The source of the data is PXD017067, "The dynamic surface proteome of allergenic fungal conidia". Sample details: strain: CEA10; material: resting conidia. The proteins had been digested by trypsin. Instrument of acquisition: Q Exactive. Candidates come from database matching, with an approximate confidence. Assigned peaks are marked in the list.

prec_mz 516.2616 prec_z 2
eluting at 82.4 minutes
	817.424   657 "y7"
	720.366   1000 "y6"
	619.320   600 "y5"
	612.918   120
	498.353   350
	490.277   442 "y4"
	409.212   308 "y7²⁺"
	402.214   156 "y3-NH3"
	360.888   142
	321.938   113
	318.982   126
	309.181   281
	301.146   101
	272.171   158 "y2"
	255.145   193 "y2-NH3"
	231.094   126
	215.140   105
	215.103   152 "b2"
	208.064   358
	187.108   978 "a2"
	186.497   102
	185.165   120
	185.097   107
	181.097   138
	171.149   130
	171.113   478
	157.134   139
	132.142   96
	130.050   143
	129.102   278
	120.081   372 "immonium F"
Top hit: DVPTEAFPR (0.99)
Modified residues: none | Molecular formula: C46H70N12O15 | Theoretical neutral mass: 1030.5084 Da | Explained intensity: 59% | Bond coverage: 5 of 8 | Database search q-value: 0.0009 | From protein: NAD dependent epimerase/dehydratase (AFUA_6G13740, Q4WLF2) | Location: 232-240 | Observed mass: 1030.509 Da